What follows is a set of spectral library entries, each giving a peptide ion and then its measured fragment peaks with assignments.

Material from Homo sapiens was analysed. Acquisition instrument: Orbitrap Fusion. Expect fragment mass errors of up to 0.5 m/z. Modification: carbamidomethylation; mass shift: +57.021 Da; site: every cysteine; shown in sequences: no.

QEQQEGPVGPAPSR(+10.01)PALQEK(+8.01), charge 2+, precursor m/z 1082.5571
187.1 14
215.1 16
240.1 15 b2-H2O
241.1 11
257.1 17
258.0 29 b2
275.2 15
278.1 17
369.1 23 b3-NH3
386.2 16 b3
388.2 21
389.2 12
394.2 11 y3-H2O
417.2 14
480.1 15
497.2 14 b4-NH3
502.2 30
503.3 19
563.3 12
580.3 12
593.2 15
626.2 13 b5-NH3
649.3 13
665.3 25
666.3 41
676.4 15 y6-NH3
677.3 29
678.2 16
693.4 12 y6
694.3 16
695.3 31
761.4 13 y15++
773.3 12
780.4 11
781.3 13
788.5 14
790.3 29
791.3 19
807.4 27
808.4 48
857.4 13
867.3 11
868.4 31 a8
936.4 15 b9-NH3
945.2 16
1005.9 16
1038.5 11
1043.5 38 y9
1064.6 35
1065.5 39
1073.8 100 p-H2O++
1074.5 63 p-NH3++
1211.6 32 y11
1212.6 11 y11 iso1
1232.6 14
1233.5 18
1268.7 60 y12
1269.7 30 y12 iso1
1308.6 12
1464.7 27 y14
1465.7 13 y14 iso1
1521.7 49 y15
1522.7 22 y15 iso1
1650.9 13 y16
Est. probability: 0.99

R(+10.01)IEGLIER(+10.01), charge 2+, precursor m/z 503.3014
102.1 15
110.1 7
120.1 16
122.0 11
129.1 19
130.1 8
136.1 11
137.1 7
147.1 10
155.1 6
157.0 27
167.1 20 y1-H2O
175.1 12
184.2 6
185.1 100 y1
186.1 8
187.1 10
189.1 11
201.0 12
215.1 7
217.1 6
226.2 10
233.2 7
234.2 20
244.2 57
245.1 21
278.1 11
288.2 8
296.1 8 y2-H2O
314.2 7 y2
315.1 8
381.2 8 a3
409.3 14 b3
466.3 10 b4
471.9 8
494.5 86 p-H2O++
551.4 8 a5
561.3 11 b5-H2O
577.2 7
579.3 30 b5
580.3 9
597.3 20 y5
598.4 6 y5 iso1
664.4 13 a6
690.4 8
691.3 8
692.4 27 b6
693.4 7 b6 iso1
726.4 18 y6
727.4 7 y6 iso1
778.4 7
793.5 16 a7
794.4 19
803.4 8 b7-H2O
804.4 6
820.4 12
821.4 27 b7
822.4 13
839.5 26 y7
840.4 10 y7 iso1
850.4 6
891.4 8
907.3 8
942.6 9
Est. probability: 0.99

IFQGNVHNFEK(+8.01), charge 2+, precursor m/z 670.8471
120.1 100 immonium F
129.1 34
136.0 25
137.1 46 y1-H2O
147.1 17
155.1 35 y1
185.1 54
199.1 21
226.0 19
227.1 18
233.1 80 a2
244.1 23
252.1 17
261.1 31 b2
264.2 46
266.1 19 y2-H2O
276.1 19
277.2 14
282.2 57
314.1 16
353.2 41
354.2 16
391.3 15 y6++
399.3 15
528.3 18 y4-NH3
531.5 16
532.3 49
542.3 27 b5-H2O
545.3 47 y4
553.3 33
554.4 27
588.3 16
596.7 28
612.3 16
613.4 19
614.4 31 y10++
621.1 28
633.3 21
638.5 51
652.4 16
653.5 28
661.6 18
665.2 15
682.4 65 y5
683.4 43
753.5 20
754.5 29
755.4 15
780.3 22
781.4 20 y6
868.4 26
869.4 42
895.5 21 y7
910.4 15 b8
926.5 21
952.5 72 y8
953.4 36 y8 iso1
998.6 26
1062.5 17 y9-H2O
1063.4 52
1064.5 26
1080.5 32 y9
1081.5 21 y9 iso1
1227.5 16 y10
Est. probability: 0.99

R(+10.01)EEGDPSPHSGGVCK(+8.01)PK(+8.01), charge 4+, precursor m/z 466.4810
155.1 10 y1
185.1 14
186.1 10
195.0 12
225.1 21
226.2 14
230.2 11
234.2 16 y2-H2O
235.1 19 y2-NH3
252.1 41 y2
296.1 15 b2
297.1 19
310.6 14
323.2 11
334.7 14
346.1 11
352.8 16 y6++
363.0 13
365.9 12
379.3 14
392.4 10
401.8 10
409.7 12
412.8 14
413.9 27
416.9 33
419.4 13
421.3 12
422.7 10
423.8 25
425.2 31 b3
430.8 36 b8-H2O++
432.0 11
433.2 37
437.3 20
444.1 13
445.9 24
447.4 13
448.6 35
454.2 9 a4
461.6 18
463.0 12
478.0 15
482.2 36 b4
483.4 10 b4 iso1
493.4 16 y9++
494.8 9
496.4 11
499.1 16
507.2 16
525.2 28
533.4 16
541.2 10
541.9 33 y10++
543.0 19
548.6 21
574.6 12
579.3 22 b5-H2O
597.2 100 b5
598.2 42 b5 iso1
609.0 21 b12++
634.5 10
763.4 11
848.4 24 y8
Est. probability: 0.99